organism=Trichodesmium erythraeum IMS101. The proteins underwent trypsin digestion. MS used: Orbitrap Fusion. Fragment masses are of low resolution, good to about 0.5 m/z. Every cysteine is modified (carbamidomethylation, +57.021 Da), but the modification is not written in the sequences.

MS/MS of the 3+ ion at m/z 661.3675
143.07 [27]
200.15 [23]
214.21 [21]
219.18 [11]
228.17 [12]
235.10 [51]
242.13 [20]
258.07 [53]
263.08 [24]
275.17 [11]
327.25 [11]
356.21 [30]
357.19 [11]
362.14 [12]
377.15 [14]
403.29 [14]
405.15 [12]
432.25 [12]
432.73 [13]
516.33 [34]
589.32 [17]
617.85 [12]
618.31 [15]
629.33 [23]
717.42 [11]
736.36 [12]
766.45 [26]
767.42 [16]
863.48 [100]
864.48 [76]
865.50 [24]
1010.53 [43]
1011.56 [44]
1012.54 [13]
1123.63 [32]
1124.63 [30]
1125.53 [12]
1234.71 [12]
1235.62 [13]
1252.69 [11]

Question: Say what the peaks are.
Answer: y3 +GAK (275.17); y4 +Q (403.29); y5 +L (516.33); y6 +I (629.33); y7 +H (766.45); y8 +P (863.48); y8++ (432.73); y9 +F (1010.53); y10 +I (1123.63); b2 +AA (143.07); b3 +D (258.07); b4 +F (405.15); b6 +VN (618.31); y2-H2O (200.15); y11-NH3 (1234.71); a4 (377.15); y7 isotope (767.42)

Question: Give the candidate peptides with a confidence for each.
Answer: AADFVNLQIFPHILQGAK
Confidence: very high

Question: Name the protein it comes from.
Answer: NAD(P)H-quinone oxidoreductase subunit H (ndhH, Q10VG2), residues 357 to 374.